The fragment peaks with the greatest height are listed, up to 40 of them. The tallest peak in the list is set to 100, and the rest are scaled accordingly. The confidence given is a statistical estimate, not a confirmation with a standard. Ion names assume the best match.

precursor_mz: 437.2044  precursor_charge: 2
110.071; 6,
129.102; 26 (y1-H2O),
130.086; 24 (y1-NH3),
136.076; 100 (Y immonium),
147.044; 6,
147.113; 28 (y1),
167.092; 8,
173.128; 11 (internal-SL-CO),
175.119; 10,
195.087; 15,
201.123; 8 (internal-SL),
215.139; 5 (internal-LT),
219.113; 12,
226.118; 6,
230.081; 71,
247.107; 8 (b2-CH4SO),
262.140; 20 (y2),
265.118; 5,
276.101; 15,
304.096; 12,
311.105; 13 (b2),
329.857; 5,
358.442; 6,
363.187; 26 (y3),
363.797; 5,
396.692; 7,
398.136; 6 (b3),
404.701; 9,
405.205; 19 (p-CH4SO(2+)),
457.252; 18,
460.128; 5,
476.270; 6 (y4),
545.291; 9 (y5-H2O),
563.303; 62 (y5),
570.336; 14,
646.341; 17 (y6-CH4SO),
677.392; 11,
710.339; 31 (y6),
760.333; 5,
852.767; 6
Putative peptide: YM(+15.99)SLTDK [99%]
Modified residues: oxidation on M2
Molecular formula: C37H60N8O14S
Calculated monoisotopic mass: 872.3950 Da
Error: -0.8 ppm
Share of listed intensity explained: 62%
Bond coverage: 6 of 6
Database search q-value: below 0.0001
From protein: Histidine kinase/HSP90-like ATPase domain-containing protein (CHLRE_09g386750v5, A8J1U1)
Protein positions: 51-57
Taxon: Chlamydomonas reinhardtii

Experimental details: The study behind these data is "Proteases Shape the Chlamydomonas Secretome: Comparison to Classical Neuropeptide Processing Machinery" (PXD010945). Source species: Chlamydomonas reinhardtii. Sample details: material: soluble secretome of mating gametes; extract: SDS-PAGE gel slice, tryptic digest. Digestion protease: trypsin. Run on Orbitrap Fusion.